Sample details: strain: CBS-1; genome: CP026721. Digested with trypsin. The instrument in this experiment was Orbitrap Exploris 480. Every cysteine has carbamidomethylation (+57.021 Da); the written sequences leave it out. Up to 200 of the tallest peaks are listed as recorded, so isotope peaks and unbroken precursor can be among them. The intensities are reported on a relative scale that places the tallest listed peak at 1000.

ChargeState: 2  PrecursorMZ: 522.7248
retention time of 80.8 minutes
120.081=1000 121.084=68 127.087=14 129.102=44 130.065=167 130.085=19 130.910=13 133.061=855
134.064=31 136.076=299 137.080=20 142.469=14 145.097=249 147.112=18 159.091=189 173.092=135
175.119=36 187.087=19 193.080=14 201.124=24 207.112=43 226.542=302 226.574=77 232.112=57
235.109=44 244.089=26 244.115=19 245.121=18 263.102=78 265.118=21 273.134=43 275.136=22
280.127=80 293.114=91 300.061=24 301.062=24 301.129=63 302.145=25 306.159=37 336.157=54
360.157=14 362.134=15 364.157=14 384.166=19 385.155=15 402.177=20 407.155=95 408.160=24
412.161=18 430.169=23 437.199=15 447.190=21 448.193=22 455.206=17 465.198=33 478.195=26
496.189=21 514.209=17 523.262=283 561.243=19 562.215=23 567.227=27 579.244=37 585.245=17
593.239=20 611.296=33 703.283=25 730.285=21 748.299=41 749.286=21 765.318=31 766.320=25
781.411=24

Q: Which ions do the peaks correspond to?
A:
mz,ion
133.061,y1 +N
280.127,y2 +F
173.092,b2 +TA
336.157,b3 +Y
465.198,b4 +E
579.244,b5 +N
765.318,b6 +W
263.102,y2-NH3
447.190,b4-H2O
562.215,b5-NH3
748.299,b6-NH3
145.097,a2
514.209,precursor-NH3 2+
207.112,internal-AY-CO
235.109,internal-AY
265.118,internal-YE-CO
273.134,internal-NW-CO
293.114,internal-YE
301.129,internal-NW
407.155,internal-YEN
412.161,internal-ENW-H2O
430.169,internal-ENW
478.195,internal-AYEN
593.239,internal-YENW
120.081,immonium F
136.076,immonium Y
159.091,immonium W
121.084,immonium F isotope
134.064,y1 isotope
137.080,immonium Y isotope
408.160,internal-YEN isotope
766.320,b6 isotope

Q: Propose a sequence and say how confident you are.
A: TAYENWFN
Probability correct: 98%

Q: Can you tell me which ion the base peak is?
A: m/z 120.081: immonium F, the immonium ion of phenylalanine.

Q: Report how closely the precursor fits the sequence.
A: The mass error is +0.2 ppm, as the calculated m/z is 522.7247.

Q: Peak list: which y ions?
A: y1 and y2.

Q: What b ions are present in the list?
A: b2, b3, b4, b5 and b6.